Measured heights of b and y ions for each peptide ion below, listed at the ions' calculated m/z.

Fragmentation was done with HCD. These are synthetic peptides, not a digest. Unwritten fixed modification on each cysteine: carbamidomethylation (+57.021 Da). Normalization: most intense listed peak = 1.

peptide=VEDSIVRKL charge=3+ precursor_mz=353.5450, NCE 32
132.102 0.12 (y1)
229.118 0.05 (b2)
258.187 0.02 (y4^2)
260.197 0.09 (y2)
314.729 0.06 (y5^2)
358.245 0.08 (y6^2)
415.758 0.06 (y7^2)
416.298 0.26 (y3)
480.280 0.03 (y8^2)
515.366 1.00 (y4)
628.450 0.30 (y5)
715.482 0.42 (y6)
830.509 0.13 (y7)

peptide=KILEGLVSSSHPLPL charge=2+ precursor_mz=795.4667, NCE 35
132.102 0.26 (y1)
229.155 1.00 (y2)
242.186 0.09 (b2)
342.239 0.03 (y3)
355.270 0.06 (b3)
439.292 0.06 (y4)
484.313 0.04 (b4)
541.334 0.02 (b5)
576.325 0.23 (b11^2)
624.851 0.08 (b12^2)
654.419 0.05 (b6)
681.393 0.10 (b13^2)
753.487 0.06 (b7)
837.446 0.07 (y8)
840.519 0.02 (b8)
927.551 0.03 (b9)
936.515 0.06 (y9)
1014.583 0.11 (b10)
1049.599 0.02 (y10)
1106.620 0.08 (y11)
1151.642 0.13 (b11)
1235.663 0.05 (y12)
1248.695 0.02 (b12)
1348.747 0.06 (y13)
1361.779 0.04 (b13)

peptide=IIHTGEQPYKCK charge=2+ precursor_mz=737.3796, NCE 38
147.113 0.11 (y1)
227.175 0.04 (b2)
307.143 1.00 (y2)
364.234 0.62 (b3)
435.238 0.31 (y3)
465.282 0.08 (b4)
555.766 0.04 (y9^2)
598.302 0.10 (y4)
624.296 0.26 (y10^2)
651.346 0.14 (b6)
680.838 0.04 (y11^2)
695.354 0.65 (y5)
779.405 0.13 (b7)
952.456 0.05 (y7)
1009.477 0.34 (y8)
1110.525 0.42 (y9)
1247.584 0.20 (y10)